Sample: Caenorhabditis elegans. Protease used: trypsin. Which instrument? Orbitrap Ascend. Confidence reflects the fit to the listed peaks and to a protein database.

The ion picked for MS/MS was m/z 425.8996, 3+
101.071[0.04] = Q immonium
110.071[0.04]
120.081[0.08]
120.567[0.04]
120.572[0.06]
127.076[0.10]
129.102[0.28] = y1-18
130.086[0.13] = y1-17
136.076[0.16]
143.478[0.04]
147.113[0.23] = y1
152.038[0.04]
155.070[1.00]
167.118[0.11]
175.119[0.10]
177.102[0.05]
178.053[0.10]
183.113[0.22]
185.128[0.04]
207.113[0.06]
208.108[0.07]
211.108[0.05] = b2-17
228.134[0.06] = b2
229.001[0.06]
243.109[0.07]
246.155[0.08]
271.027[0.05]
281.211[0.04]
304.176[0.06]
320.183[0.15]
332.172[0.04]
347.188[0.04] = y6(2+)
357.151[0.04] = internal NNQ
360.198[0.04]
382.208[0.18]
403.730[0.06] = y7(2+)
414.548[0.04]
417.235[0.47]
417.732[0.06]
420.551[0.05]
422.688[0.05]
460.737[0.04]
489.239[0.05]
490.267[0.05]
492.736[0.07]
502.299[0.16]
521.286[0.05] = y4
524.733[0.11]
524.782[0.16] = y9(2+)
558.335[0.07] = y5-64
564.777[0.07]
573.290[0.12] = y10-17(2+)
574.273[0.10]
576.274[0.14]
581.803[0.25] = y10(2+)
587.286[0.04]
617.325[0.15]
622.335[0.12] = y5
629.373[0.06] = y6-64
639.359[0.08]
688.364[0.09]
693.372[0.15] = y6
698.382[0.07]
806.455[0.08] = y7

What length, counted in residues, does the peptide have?
11 residues.

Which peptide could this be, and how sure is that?
LNNQLATAM(ox)RK
Certainty: firm

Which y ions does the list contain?
y1, y4, y5, y6, y7, y9 and y10.

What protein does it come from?
Mitotic chromosome and X-chromosome-associated protein mix-1 (mix-1, Q09591), residues 730 to 740.